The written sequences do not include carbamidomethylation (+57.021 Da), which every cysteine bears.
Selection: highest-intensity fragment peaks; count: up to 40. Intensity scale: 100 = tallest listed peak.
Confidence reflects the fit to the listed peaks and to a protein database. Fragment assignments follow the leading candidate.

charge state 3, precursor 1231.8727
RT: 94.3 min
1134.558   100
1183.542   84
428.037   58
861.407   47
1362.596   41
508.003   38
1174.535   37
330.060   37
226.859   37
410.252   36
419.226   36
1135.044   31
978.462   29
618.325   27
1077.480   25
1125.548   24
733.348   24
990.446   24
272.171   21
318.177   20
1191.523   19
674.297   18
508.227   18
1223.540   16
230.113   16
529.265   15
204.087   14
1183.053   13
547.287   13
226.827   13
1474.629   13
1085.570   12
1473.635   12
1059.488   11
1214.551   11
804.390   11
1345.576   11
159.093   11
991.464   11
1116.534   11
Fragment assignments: 318.177 y3 | 419.226 y4 | 547.287 y5 | 618.325 y6 | 733.348 y7 | 804.390 y8 | 861.407 y9 | 990.446 y10 | 1077.480 y11 | 1191.523 y12 | 1362.596 y14 | 529.265 b5 | 1059.488 b10 | 1116.534 b11 | 1345.576 y14-NH3 | 1473.635 y15-NH3 | 159.093 imm(W) | 1474.629 y15-NH3 isotope
ID: GETQINSDLTGYGQWEYNFQGNNSEGADAQTGNK, probability 0.90
Modified residues: none; Formula: C155H225N45O61; Monoisotopic mass: 3692.5888 Da; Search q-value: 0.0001; From protein: Outer membrane porin F (ompF, P02931); Taxon: Escherichia coli; Measured neutral mass: 3692.596 Da

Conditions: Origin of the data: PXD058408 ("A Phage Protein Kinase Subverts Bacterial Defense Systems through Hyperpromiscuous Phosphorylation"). Biological source: Escherichia coli. Proteins were proteolysed with trypsin. How were the ions fragmented? By HCD.